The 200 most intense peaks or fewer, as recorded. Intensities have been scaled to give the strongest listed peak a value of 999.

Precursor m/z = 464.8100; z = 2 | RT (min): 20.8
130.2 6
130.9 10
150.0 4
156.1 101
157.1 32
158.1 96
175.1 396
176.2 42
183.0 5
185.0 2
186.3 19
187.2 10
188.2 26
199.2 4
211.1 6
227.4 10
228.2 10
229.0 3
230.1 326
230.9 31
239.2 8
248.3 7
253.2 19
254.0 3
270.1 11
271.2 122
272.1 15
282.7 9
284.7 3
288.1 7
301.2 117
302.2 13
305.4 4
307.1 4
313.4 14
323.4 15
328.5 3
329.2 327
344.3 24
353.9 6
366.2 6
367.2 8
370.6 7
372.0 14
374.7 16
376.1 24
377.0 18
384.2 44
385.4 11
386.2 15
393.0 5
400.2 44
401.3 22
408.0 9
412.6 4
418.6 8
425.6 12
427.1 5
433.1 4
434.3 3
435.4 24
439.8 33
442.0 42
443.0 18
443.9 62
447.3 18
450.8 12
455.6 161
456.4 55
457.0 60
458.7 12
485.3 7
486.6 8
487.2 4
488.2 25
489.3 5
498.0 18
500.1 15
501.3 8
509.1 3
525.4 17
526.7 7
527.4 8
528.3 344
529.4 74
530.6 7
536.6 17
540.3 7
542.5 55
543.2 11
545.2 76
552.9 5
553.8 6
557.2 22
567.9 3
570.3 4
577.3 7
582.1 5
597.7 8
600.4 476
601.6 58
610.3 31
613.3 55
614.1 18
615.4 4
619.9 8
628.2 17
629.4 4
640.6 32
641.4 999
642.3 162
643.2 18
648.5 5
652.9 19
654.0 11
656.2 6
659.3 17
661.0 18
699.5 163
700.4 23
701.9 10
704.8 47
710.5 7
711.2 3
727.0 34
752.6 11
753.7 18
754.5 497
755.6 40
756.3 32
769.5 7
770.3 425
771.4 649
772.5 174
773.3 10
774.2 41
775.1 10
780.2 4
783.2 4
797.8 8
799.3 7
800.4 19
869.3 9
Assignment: [TMT6plex]-VAGALLR (strong)
Modifications: a TMT 6/10/11-plex tag on the N-terminus
Elemental formula: C39[13C]4H78N11[15N]O10
Matched intensity: 51%
Bond coverage: 5 of 6
Protein: Fanconi anemia group I protein (FANCI, Q9NVI1)
Protein's organism: Homo sapiens
Neutral mass: 927.605 Da
Peak labels:
  158.1 y1-NH3
  175.1 y1
  271.2 y2-NH3
  301.2 a1
  329.2 b1
  384.2 y3-NH3
  400.2 b2
  401.3 y3
  455.6 prec-H2O^2
  528.3 b4
  600.4 y6
  601.6 y6 iso1
  641.4 b5
  642.3 b5 iso1
  754.5 b6
  755.6 b6 iso1

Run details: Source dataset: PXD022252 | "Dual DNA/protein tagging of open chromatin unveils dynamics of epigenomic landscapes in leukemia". Sample organism: Homo sapiens. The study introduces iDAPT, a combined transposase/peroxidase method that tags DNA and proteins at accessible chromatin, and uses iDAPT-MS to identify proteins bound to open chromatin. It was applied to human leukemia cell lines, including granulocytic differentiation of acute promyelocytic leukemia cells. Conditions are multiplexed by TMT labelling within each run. The sample: material: nuclear lysate; extract: streptavidin enrichment of biotin-tagged chromatin proteins. Cleaved with trypsin. MS2 spectra: CID, acquired on LTQ Orbitrap. Fragment tolerance: 0.5 m/z.